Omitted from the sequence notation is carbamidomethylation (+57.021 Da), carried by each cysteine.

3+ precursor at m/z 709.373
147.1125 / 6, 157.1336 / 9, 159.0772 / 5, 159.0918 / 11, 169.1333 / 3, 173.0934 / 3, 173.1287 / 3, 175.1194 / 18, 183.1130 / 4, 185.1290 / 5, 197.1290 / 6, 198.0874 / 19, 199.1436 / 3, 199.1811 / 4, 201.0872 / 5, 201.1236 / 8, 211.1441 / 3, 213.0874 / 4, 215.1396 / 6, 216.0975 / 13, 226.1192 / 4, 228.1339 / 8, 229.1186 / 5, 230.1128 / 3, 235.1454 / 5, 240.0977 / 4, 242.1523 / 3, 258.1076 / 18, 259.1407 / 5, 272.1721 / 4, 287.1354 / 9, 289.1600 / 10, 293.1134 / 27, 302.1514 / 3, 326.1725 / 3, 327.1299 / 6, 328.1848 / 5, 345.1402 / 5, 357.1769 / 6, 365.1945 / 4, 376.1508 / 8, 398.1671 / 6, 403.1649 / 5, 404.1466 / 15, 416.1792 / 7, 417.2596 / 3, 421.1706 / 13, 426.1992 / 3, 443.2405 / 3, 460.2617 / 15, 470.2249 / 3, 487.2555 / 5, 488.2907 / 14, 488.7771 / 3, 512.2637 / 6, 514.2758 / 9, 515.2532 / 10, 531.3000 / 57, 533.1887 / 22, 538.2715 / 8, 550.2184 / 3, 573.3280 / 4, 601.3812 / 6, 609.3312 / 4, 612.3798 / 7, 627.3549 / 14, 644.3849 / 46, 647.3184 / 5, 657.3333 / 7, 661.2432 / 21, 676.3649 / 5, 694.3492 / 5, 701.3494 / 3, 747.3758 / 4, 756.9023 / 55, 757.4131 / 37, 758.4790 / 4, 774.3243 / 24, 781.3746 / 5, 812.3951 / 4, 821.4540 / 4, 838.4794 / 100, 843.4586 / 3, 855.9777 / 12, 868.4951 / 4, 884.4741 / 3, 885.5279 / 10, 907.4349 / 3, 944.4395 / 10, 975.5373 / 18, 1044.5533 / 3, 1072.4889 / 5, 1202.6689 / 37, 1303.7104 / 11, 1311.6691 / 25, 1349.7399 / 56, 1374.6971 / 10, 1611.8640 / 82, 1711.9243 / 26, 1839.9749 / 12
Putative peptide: ASGAEVVYFGGLHPEAGPLVR
Certainty: 99%
Competing matches: none
Mods: none
Protein: Amino acid binding protein (PA4913, Q9HUQ0)
Position in protein: 218-238
Taxon: Pseudomonas aeruginosa
Order not shown by the fragments: A1-S2, G11-L12, P14-E15, A16-V20
Ions assigned: 175.1194 (y(1)), 612.3798 (y(6)), 838.4794 (y(8)), 975.5373 (y(9)), 573.3280 (y(11)++), 1202.6689 (y(12)), 1349.7399 (y(13)), 756.9023 (y(14)++), 1611.8640 (y(15)), 855.9777 (y(16)++), 1839.9749 (y(17)), 159.0772 (b(2)), 216.0975 (b(3)), 287.1354 (b(4)), 416.1792 (b(5)), 515.2532 (b(6)), 821.4540 (y(8)-NH3), 198.0874 (b(3)-H2O), 398.1671 (b(5)-H2O), 259.1407 (a(4)), 487.2555 (a(6)), 226.1192 (int(AGP)), 228.1339 (int(GGL)), 240.0977 (int(GAE-H2O)), 258.1076 (int(GAE)), 328.1848 (int(EVV)), 345.1402 (int(SGAE)), 357.1769 (int(GAEV)), 365.1945 (int(GGLH))

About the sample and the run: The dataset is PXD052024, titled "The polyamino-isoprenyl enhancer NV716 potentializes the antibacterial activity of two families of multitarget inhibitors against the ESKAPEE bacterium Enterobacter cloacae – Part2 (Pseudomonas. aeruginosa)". Material from Pseudomonas aeruginosa BWHPSA046 was analysed. Experimental condition: strain: PAO1; material: total cell lysate; extract: streptavidin enrichment of desthiobiotin-clicked proteins. Proteins were digested with trypsin. Source instrument: Q Exactive Plus. These are deconvoluted peaks, so an ion of higher charge, the precursor included, can appear at its 1+ m/z.